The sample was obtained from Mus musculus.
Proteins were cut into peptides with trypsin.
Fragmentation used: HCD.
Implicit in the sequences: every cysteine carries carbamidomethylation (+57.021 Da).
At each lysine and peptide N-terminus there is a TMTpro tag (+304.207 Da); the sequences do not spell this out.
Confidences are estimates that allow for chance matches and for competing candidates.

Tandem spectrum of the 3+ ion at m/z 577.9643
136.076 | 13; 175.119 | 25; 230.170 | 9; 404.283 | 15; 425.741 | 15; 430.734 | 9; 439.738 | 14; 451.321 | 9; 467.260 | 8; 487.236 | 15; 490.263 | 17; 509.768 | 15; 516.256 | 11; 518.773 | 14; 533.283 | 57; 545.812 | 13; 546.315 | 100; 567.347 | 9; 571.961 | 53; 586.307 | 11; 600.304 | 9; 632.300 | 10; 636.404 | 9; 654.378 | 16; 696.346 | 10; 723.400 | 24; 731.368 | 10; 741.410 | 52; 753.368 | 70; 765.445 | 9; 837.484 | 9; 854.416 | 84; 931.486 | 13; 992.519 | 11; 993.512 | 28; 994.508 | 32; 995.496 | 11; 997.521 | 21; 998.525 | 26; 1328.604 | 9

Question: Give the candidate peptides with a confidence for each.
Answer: VYSSHTGYPGGFR
Estimated probability: 99%

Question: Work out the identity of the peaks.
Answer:
mz,ion
136.076,immonium Y
175.119,y1
404.283,b1
430.734,b5-H2O²⁺
439.738,b5²⁺
487.236,y9-H2O²⁺
490.263,b6²⁺
509.768,b7-H2O²⁺
516.256,y5-NH3
518.773,b7²⁺
533.283,y5
567.347,b2
571.961,parent-H2O³⁺
600.304,b8²⁺
654.378,b3
696.346,y6
723.400,b4-H2O
741.410,b4
753.368,y7
854.416,y8
1328.604,y12

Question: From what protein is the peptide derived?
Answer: Large ribosomal subunit protein uL13m (Mrpl13, Q9D1P0), residues 76 to 88.